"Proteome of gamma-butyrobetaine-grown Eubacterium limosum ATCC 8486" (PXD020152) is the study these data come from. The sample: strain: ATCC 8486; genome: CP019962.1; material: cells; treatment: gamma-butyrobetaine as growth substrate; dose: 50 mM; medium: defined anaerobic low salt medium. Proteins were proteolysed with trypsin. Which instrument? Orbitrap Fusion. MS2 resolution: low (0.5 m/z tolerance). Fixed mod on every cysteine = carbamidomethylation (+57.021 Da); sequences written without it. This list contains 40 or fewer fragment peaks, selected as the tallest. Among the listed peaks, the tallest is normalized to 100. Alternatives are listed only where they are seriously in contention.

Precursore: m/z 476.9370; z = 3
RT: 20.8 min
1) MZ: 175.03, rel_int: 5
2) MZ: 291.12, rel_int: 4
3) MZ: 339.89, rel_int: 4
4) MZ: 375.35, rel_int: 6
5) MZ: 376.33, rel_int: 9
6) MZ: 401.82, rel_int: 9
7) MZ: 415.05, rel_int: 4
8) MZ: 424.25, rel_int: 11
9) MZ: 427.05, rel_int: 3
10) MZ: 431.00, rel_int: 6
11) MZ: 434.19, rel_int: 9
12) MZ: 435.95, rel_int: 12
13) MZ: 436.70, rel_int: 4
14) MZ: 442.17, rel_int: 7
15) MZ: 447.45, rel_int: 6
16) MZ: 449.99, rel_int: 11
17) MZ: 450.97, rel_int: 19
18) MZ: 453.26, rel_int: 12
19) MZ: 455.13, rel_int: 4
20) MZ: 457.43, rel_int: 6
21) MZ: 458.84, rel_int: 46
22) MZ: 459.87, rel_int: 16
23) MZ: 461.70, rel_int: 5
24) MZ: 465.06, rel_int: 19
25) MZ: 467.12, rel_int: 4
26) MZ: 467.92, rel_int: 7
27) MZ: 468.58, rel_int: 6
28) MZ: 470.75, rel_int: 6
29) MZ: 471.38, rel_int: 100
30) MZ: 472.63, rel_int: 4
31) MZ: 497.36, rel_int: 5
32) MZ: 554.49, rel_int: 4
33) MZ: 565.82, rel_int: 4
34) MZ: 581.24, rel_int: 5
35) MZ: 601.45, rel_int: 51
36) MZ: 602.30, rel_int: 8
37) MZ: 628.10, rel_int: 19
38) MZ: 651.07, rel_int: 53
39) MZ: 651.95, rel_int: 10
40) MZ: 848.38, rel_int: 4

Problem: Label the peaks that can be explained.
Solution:
175.03 y1
453.26 y3
581.24 y4
291.12 y4^2
376.33 y6^2
497.36 y8^2
565.82 y9^2
601.45 y10^2
651.07 y11^2
434.19 y11^3
339.89 b6^2
375.35 b7^2
848.38 b8
628.10 b11^2
471.38 p-H2O^3

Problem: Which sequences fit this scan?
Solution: KVAHLEAVKYDR
Confidence: secure
Competing matches: none

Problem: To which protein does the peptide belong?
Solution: Acetyl-CoA decarbonylase/synthase complex subunit gamma (acsC, A0AAC9W2C6), residues 110 to 121; it is shared, with other genes numbering 1.

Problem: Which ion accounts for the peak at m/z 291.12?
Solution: At m/z 291.12: y4^2, corresponding to the last 4 residues (KYDR), charge 2+.

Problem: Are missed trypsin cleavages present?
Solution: 2 altogether: after K1 and K9.